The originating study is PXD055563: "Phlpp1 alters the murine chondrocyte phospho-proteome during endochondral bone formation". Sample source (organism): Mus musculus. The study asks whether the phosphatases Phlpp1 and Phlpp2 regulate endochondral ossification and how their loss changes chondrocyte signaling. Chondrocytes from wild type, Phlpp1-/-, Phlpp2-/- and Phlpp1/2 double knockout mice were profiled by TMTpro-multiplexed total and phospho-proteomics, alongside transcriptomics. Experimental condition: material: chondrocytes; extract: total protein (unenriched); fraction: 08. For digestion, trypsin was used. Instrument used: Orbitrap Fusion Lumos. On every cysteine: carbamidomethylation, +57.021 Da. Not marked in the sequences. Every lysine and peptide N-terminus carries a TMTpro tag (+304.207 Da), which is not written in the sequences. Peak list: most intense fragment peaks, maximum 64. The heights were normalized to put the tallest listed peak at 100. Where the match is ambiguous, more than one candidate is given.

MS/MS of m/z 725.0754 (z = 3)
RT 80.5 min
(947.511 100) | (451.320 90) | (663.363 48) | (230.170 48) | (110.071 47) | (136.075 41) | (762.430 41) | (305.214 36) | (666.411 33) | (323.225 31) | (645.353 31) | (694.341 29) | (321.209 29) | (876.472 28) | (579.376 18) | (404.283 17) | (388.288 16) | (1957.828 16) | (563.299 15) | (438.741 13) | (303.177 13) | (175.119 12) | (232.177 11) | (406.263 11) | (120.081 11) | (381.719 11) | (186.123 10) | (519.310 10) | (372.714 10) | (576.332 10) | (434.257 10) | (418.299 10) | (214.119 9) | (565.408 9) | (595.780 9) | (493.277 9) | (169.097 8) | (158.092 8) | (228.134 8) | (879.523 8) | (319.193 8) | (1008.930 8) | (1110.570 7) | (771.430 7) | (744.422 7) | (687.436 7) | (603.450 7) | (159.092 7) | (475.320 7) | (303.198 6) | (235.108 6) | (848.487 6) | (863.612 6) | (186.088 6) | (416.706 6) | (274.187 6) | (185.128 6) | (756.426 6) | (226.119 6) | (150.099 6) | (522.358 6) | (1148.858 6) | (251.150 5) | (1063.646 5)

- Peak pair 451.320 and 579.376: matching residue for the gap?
  The residue matching the gap of 128.056 is glutamine (Q), residue mass 128.059.

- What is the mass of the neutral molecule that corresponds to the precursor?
  Mass (neutral) 2172.204 Da, computed as (m/z − 1.00728) × 3.

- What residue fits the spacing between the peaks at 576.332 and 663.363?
  Gap 87.031: serine (S), residue mass 87.032.

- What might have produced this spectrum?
  VDGSVNAYAINVSQK [0.99]

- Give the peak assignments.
  y1 = 451.320, y2 = 579.376, y3 = 666.411, y5 = 879.523, y7 = 1063.646, b1 = 404.283, b2 = 519.310, b3 = 576.332, b4 = 663.363, b5 = 762.430, b6 = 876.472, b7 = 947.511, b8 = 1110.570, b4-H2O = 645.353, b5-H2O = 744.422, NA-CO internal = 158.092, AI internal = 185.128, NA internal = 186.088, VN-CO internal = 186.123, VN internal = 214.119, IN internal = 228.134, AY internal = 235.108, imm. Y = 136.075, whole tag = 305.214